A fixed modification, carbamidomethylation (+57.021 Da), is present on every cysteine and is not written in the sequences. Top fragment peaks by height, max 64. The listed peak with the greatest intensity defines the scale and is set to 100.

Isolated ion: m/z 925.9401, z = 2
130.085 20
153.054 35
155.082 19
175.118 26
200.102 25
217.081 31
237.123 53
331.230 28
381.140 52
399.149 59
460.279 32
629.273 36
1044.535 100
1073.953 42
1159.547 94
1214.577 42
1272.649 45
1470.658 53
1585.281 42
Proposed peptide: QADTYIDGQGNEVEIAK
Chance of being right: 0.90
Formula: C78H123N21O31
Theoretical neutral mass: 1849.8694 Da
Precursor mass error: -2.0 ppm
Backbone bonds with an ion: 6 of 16
Organism: Phaeocystis antarctica
Measured neutral mass: 1849.866 Da
Annotated peaks: y1-NH3+ at 130.085, b2+ at 200.102, int. DT at 217.081, y3+ at 331.230, b4-NH3+ at 399.149, y4+ at 460.279, y10+ at 1044.535, y11+ at 1159.547, y12+ at 1272.649

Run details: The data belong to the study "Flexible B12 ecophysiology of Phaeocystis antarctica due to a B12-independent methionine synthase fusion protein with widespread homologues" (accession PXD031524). Organism of origin: Phaeocystis antarctica. The study examines how the Antarctic haptophyte Phaeocystis antarctica responds to a matrix of iron and vitamin B12 conditions, testing whether it requires B12. Cultures were analysed by label-free shotgun proteomics with proteogenomics, which detected a B12-independent methionine synthase fusion protein (MetE-fusion). Enzyme used for proteolysis: trypsin. Acquisition instrument: Q Exactive.